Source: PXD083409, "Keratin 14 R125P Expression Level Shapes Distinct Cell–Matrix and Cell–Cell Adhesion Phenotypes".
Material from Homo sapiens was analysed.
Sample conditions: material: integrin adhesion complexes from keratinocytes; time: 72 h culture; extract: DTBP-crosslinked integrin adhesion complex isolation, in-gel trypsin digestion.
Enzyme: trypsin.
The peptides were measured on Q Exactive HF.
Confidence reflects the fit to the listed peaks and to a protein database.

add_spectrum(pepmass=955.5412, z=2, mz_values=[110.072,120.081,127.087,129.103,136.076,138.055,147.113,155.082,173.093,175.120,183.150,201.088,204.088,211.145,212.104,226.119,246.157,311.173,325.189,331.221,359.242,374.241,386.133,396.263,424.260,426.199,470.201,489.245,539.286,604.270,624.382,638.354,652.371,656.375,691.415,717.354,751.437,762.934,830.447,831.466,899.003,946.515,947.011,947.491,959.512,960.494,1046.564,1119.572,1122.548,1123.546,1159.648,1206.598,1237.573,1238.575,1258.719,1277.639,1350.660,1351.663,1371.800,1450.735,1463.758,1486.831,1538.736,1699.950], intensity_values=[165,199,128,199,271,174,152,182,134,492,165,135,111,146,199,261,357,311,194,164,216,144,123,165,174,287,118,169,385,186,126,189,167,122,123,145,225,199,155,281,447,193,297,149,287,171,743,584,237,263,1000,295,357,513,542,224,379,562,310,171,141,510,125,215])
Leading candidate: LPNVDLVLSQTKQDIAR - 99%
PTMs: none | Precursor error: +2.4 ppm | Intensity explained: 47% | Backbone bonds with an ion: 12 of 16 | Observed mass: 1909.068 Da | Stretches of unproven order: S9-Q10, T11-D14
Explained peaks: y1 175.120 | a2 183.150 | b2 211.145 | int PN 212.104 | y2 246.157 | int PNV 311.173 | b3 325.189 | y3 359.242 | a4 396.263 | b4 424.260 | int PNVD 426.199 | b5 539.286 | int PNVDLV 638.354 | b6 652.371 | b7 751.437 | y7 831.466 | y16^2+ 899.003 | y9 1046.564 | y10 1159.648 | y11 1258.719 | y12 1371.800 | y13 1486.831 | y15 1699.950